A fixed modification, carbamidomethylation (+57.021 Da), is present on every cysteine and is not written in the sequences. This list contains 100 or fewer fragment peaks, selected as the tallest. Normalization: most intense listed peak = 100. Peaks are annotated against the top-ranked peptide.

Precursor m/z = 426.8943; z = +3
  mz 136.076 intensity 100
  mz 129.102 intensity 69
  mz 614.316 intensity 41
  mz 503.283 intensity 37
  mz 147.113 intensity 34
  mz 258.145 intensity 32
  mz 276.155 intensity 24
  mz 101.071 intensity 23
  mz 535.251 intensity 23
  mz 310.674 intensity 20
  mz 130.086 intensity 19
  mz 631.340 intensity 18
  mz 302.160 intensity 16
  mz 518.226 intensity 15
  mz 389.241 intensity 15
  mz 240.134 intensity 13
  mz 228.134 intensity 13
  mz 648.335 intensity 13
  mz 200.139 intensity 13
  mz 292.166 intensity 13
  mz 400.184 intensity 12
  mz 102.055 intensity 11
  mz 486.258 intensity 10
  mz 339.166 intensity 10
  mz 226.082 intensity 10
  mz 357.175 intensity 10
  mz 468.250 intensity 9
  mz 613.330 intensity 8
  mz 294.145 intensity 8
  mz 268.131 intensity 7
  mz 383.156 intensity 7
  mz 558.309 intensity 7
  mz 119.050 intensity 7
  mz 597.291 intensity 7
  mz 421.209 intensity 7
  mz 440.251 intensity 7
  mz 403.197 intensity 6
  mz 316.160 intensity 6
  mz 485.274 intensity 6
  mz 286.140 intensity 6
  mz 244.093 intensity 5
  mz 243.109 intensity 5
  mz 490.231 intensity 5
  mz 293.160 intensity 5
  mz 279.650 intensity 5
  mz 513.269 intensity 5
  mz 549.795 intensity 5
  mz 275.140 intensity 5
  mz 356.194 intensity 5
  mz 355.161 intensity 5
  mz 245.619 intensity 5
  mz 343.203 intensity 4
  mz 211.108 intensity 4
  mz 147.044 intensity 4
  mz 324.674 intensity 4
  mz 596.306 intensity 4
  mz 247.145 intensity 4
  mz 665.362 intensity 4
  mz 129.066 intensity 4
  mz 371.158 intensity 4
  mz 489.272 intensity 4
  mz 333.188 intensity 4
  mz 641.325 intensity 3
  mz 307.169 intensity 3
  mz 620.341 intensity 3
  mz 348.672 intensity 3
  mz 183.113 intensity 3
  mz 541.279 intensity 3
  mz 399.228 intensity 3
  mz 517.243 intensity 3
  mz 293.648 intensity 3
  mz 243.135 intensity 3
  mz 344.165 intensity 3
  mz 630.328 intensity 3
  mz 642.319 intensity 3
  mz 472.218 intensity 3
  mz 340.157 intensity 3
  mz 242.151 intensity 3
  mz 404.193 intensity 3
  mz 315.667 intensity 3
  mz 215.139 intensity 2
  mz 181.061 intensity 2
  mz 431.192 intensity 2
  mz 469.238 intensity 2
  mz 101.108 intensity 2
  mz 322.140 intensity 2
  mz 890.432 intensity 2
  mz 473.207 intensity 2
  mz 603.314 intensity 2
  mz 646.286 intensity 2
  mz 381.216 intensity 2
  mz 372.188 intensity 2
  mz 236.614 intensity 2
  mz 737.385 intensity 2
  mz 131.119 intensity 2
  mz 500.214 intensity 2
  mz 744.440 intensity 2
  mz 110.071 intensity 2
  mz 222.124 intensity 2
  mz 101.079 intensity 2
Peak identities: 147.113 = y1 +K, 276.155 = y2 +E, 389.241 = y3 +L, 503.283 = y4 +N, 631.340 = y5 +Q, 558.309 = y9++, 292.166 = b2 +YK, 421.209 = b3 +E, 211.108 = b3++, 535.251 = b4 +N, 268.131 = b4++, 648.335 = b5 +L, 324.674 = b5++, 890.432 = b7 +QN, 129.102 = y1-H2O, 130.086 = y1-NH3, 258.145 = y2-H2O, 485.274 = y4-H2O, 486.258 = y4-NH3, 613.330 = y5-H2O, 614.316 = y5-NH3, 307.169 = y5-H2O++, 549.795 = y9-NH3++, 275.140 = b2-NH3, 403.197 = b3-H2O, 517.243 = b4-H2O, 518.226 = b4-NH3, 630.328 = b5-H2O, 315.667 = b5-H2O++, 316.160 = b5-NH3++, 620.341 = a5, 200.139 = NL-CO internal, 215.139 = LE-CO internal, 226.082 = EN-H2O internal, 228.134 = NL internal, 242.151 = LQ internal, 243.109 = QN internal, 243.135 = LE internal, 244.093 = EN internal, 339.166 = ENL-H2O internal, 356.194 = NLQ internal, 357.175 = ENL internal, 372.188 = KEN internal, 101.071 = immonium Q, 101.108 = immonium K, 102.055 = immonium E, 136.076 = immonium Y
Ranking:
* YKENLQNLEK | 0.99
Precursor error: -0.4 ppm; Backbone bonds with an ion: 9 of 9; Protein: Protein DIA2 (DIA2, Q08496); Residues: 546-555; Measured neutral mass: 1277.661 Da

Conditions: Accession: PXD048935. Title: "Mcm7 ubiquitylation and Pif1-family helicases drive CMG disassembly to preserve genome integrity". The analysed material came from Saccharomyces cerevisiae. Conditions of this sample: strain: W303 background; material: cell extract immunoprecipitate; time: mid S-phase; extract: IgG immunoprecipitation, gel lane cut into 40 slices. Digestion: trypsin. Data acquired on Orbitrap Exploris 480.